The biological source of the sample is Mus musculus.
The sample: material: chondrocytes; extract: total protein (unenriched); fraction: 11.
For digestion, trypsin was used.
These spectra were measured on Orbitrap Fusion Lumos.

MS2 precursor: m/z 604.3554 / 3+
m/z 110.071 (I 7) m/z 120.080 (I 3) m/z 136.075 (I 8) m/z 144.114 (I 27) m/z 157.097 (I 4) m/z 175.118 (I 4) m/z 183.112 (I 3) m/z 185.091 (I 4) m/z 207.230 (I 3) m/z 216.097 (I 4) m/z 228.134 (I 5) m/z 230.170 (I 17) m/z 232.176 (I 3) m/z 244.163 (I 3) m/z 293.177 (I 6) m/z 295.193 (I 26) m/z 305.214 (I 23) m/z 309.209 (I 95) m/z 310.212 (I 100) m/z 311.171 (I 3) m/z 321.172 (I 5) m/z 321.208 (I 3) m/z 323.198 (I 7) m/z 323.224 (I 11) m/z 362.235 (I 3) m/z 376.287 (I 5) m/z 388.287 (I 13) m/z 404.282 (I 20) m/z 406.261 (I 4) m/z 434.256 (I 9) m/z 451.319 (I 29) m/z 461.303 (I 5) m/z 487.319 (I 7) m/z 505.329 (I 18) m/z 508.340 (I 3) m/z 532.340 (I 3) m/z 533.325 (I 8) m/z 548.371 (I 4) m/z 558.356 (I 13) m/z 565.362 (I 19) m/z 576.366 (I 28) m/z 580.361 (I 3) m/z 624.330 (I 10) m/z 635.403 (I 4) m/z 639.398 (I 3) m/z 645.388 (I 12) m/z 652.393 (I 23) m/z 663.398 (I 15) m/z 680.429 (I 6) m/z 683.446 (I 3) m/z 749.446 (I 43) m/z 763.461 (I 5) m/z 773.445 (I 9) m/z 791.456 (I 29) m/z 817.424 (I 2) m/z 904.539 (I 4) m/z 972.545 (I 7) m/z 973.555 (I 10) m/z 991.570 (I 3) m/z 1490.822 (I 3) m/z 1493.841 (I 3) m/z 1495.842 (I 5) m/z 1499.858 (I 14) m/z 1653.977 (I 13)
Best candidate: (+304.21)-VTASQLSAPSNK(+304.21) [high, 99%]
PTMs: a TMTpro tag on the N-terminus and a TMTpro tag on K12 | Formula: C66[13C]14H137N17[15N]4O25 | Calculated monoisotopic mass: 1810.0446 Da | Protein's organism: Mus musculus | Observed mass: 1810.044 Da | Residues whose order the peaks leave open: none
What each peak is:
| m/z | ion |
|---|---|
| 305.21 | intact tag |
| 376.29 | a1 |
| 404.28 | b1 |
| 451.32 | y1 |
| 487.32 | b2-H2O |
| 505.33 | b2 |
| 548.37 | a3 |
| 558.36 | b3-H2O |
| 565.36 | y2 |
| 576.37 | b3 |
| 635.40 | a4 |
| 645.39 | b4-H2O |
| 652.39 | y3 |
| 663.40 | b4 |
| 749.45 | y4 |
| 763.46 | a5 |
| 773.45 | b5-H2O |
| 791.46 | b5 |
| 904.54 | b6 |
| 973.56 | b7-H2O |
| 991.57 | b7 |